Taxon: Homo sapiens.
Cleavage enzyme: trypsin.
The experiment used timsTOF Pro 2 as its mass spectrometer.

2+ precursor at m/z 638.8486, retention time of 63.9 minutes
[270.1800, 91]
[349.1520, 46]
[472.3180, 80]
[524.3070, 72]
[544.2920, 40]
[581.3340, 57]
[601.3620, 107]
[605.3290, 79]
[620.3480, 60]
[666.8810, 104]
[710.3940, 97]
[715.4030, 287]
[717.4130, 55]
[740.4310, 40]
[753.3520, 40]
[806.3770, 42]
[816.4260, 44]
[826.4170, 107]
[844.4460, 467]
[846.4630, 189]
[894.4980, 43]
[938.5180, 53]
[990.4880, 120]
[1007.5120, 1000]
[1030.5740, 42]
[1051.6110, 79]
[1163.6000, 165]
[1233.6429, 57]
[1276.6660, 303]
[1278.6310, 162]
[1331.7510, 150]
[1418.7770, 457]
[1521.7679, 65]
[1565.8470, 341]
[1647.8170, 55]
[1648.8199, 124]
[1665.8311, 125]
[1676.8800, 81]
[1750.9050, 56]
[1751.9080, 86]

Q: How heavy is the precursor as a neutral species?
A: Multiplying (m/z − 1.00728) by 2 gives a neutral mass of 1275.683 Da.

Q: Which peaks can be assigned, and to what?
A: y4 at 472.3180 | y5 at 601.3620 | y6 at 715.4030 | y7 at 844.4460 | y8 at 1007.5120 | y9 at 1163.6000 | b2 at 270.1800 | y8-NH3 at 990.4880

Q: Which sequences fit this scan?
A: LK[Formyl]YENELALR 90%

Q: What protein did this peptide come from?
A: Keratin, type I cytoskeletal 15 (KRT15, P19012), residues 193 to 202; number of other genes with the same peptide: 1.